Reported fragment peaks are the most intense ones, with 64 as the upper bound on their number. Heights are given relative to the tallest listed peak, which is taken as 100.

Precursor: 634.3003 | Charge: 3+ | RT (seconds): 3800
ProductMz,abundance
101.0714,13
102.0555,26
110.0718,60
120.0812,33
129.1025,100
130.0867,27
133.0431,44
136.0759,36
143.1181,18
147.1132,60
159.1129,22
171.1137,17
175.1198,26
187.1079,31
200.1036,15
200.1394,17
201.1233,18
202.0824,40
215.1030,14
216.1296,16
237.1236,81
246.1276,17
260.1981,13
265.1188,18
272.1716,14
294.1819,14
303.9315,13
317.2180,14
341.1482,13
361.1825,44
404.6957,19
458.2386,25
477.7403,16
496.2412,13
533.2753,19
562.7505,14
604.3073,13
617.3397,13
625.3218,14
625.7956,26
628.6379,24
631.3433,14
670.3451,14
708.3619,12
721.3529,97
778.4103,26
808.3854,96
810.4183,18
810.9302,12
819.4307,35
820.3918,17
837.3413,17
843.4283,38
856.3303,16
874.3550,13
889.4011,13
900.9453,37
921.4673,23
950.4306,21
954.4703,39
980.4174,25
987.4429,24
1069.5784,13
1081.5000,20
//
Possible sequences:
1) AKEFGASEC[Carbamidomethyl]ISPQDFSK - 0.98
Modifications: carbamidomethylation on C9; Chemical formula: C82H125N21O29S; Theoretical neutral mass: 1899.8673 Da; Precursor mass error: +6.2 ppm; Intensity explained: 43%; Bond coverage: 9 of 16; Protein: Alcohol dehydrogenase class-3 (Adh5, P28474); Residues: 232-248; Organism: Mus musculus; Observed mass: 1899.879 Da
Ions assigned: 129.1025 -> y1-H2O | 721.3529 -> y6 | 808.3854 -> y7 | 147.1132 -> y1 | 133.0431 -> immonium C(cam) | 361.1825 -> y6^2+ | 120.0812 -> immonium F | 130.0867 -> y1-NH3 | 102.0555 -> immonium E | 980.4174 -> b9 | 458.2386 -> b4-H2O | 921.4673 -> y8 | 1081.5000 -> y9 | 533.2753 -> b5 | 404.6957 -> y7^2+ | 820.3918 -> b8 | 200.1394 -> b2 | 604.3073 -> b6 | 341.1482 -> int. PQD | 101.0714 -> immonium Q | 496.2412 -> y4

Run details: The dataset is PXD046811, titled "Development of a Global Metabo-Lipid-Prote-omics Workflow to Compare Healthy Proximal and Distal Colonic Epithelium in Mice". Sampled organism(s): Mus musculus. Proximal and distal colonic epithelium of healthy wild-type mice were compared using a combined metabolomics, lipidomics and proteomics workflow. Each colon region was sampled from four mice in three biopsies each. The proteomics data are label-free. Recorded for this sample: genotype: wild type; health: healthy. Proteins were cut into peptides with trypsin. The spectra come from Q Exactive HF-X, and fragmentation was by HCD.